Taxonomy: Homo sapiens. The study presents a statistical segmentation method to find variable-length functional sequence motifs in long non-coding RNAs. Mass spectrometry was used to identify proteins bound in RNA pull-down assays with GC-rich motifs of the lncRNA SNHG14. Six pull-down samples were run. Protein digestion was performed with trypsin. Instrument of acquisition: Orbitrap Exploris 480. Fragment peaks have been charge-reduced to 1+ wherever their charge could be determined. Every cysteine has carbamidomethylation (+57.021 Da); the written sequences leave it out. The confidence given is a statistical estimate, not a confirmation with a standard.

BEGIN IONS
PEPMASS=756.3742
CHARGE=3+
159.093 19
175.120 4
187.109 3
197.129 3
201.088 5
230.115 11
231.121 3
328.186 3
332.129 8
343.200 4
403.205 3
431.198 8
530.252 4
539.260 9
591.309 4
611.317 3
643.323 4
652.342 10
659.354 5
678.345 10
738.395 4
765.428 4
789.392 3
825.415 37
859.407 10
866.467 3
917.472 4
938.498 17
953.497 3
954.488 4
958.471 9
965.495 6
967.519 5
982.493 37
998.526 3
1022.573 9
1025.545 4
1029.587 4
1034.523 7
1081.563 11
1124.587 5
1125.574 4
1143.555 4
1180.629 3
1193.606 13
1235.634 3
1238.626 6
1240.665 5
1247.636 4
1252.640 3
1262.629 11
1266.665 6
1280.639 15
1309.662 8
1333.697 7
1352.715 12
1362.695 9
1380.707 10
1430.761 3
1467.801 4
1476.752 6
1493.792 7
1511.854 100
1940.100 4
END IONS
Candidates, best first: {"TQIVDCAAVANWIFSSELSR": "high, 99%"}
Modified residues: only the fixed ones; Formula: C99H155N27O32S; Monoisotopic mass: 2266.1052 Da; Share of listed intensity explained: 26%; Cleavages seen: 11 of 19; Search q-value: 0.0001; Taxon: Homo sapiens; Neutral mass: 2266.101 Da
Identified fragments:
mz,ion
825.42,y(7)
159.09,W immonium
938.50,y(8)
230.12,b(2)
678.35,y(6)
859.41,b(8)
958.47,b(9)
1309.66,y(11)
1238.63,y(10)
1124.59,y(9)
343.20,b(3)
1143.56,b(11)
175.12,y(1)
591.31,y(5)